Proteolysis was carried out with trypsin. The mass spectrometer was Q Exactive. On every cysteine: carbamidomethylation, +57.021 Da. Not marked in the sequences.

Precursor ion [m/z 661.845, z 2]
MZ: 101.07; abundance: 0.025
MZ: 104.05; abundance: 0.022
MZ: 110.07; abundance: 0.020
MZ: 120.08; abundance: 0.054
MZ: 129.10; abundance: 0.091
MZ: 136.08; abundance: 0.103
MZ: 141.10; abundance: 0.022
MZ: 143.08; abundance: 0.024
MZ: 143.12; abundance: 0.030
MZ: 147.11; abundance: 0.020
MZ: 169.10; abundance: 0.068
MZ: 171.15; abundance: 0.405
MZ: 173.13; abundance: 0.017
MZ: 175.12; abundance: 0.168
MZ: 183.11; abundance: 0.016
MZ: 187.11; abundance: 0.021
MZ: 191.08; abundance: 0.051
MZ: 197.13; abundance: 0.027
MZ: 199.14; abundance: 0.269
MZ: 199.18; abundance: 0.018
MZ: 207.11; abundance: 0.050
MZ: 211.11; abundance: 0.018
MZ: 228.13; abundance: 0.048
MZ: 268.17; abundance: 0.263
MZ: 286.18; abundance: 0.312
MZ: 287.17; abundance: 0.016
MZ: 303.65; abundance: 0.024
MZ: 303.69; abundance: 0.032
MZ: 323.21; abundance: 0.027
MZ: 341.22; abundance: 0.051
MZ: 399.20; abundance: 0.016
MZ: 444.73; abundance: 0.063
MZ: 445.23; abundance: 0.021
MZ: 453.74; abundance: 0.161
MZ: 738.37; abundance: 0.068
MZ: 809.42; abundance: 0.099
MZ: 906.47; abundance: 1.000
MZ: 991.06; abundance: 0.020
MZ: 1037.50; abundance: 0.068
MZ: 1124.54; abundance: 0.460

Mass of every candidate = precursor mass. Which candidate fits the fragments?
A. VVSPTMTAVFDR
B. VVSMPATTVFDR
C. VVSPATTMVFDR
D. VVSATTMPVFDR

Which one? B, VVSMPATTVFDR. The b and y ions that match come to 5 for A, 9 for B, 5 for C and 5 for D.

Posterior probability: 99%
Identified fragments:
104.05 → imm(M)
120.08 → imm(F)
141.10 → int. PA-CO
169.10 → int. PA
171.15 → a2
175.12 → y1
187.11 → int. VS
199.14 → b2
268.17 → b3-H2O
286.18 → b3
399.20 → b4-H2O
444.73 → y8-H2O 2+
445.23 → y8-NH3 2+
453.74 → y8 2+
738.37 → y6
809.42 → y7
906.47 → y8
1037.50 → y9
1124.54 → y10